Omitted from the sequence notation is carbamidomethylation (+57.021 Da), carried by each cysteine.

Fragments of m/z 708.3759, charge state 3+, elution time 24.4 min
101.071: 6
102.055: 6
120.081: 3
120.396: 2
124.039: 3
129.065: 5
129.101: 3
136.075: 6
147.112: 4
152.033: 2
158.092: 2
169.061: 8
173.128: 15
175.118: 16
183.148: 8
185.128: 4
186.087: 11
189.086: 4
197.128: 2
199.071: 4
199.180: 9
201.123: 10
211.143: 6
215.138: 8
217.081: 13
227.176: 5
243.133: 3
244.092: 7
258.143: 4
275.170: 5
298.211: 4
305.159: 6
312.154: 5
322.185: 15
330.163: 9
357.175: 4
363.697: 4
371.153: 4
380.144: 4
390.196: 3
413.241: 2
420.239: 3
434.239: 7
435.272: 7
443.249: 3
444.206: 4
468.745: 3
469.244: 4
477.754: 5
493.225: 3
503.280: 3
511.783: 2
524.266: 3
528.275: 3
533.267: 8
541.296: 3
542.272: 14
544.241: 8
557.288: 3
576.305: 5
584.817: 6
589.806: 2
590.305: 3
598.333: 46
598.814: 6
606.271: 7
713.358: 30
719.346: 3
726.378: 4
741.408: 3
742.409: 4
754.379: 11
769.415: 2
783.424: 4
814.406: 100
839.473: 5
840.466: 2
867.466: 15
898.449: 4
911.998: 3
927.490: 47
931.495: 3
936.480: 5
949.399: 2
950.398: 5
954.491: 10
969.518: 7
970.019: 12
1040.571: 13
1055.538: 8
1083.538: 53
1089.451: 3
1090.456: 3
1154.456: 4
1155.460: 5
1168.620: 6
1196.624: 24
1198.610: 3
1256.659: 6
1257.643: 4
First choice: GQDSRPILSELITDYLFR (0.99)
Modified residues: none | Error: +0.0 ppm | Explained intensity: 82% | Bond coverage: 14 of 17 | Order not fixed by the main ion series: G1-Q2, S4-R5, P6-I7
Identified fragments: y1 +R = 175.118; y2 +F = 322.185; y3 +L = 435.272; y4 +Y = 598.333; y5 +D = 713.358; y6 +T = 814.406; y7 +I = 927.490; y8 +L = 1040.571; y10 +SE = 1256.659; y15^2+ = 911.998; y16^2+ +D = 969.518; b2 +GQ = 186.087; b5 +DSR = 544.241; b7 +PI = 754.379; b8 +L = 867.466; b8^2+ = 434.239; b9 +S = 954.491; b9^2+ = 477.754; b10 +E = 1083.538; b10^2+ = 542.272; b11 +L = 1196.624; b11^2+ = 598.814; y2-NH3 = 305.159; y8-H2O^2+ = 511.783; y9-H2O^2+ = 576.305; b2-NH3 = 169.061; b9-H2O = 936.480; b9-H2O^2+ = 468.745; b10-H2O^2+ = 533.267; b11-H2O^2+ = 589.806; b11-NH3^2+ = 590.305; a2 = 158.092; a8 = 839.473; a10 = 1055.538; a11 = 1168.620; internal LS-CO = 173.128; internal PI-CO = 183.148; internal SE-CO = 189.086; internal IT-H2O = 197.128; internal SE-H2O = 199.071; internal IL-CO = 199.180; internal LS = 201.123; internal PI = 211.143; internal IT = 215.138; internal SE = 217.081; internal IL = 227.176; internal EL = 243.133; internal QD = 244.092; internal LSE-H2O = 312.154; internal LSE = 330.163; internal TDY = 380.144; internal ILSE = 443.249; internal ITDY = 493.225; immonium Q = 101.071; immonium E = 102.055; immonium F = 120.081; immonium Y = 136.075; y16^2+ isotope = 970.019

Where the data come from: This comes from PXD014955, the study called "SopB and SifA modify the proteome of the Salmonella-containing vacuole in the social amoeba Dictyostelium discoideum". Organisms in this study: Dictyostelium discoideum and Salmonella enterica subsp. enterica serovar Typhimurium str. 14028S. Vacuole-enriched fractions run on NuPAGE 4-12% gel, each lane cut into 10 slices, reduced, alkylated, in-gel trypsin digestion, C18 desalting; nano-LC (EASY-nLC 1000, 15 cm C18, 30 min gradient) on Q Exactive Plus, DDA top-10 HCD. Experimental condition: fraction: gel slice 5. The proteins were cleaved with trypsin. Fragmentation type: HCD.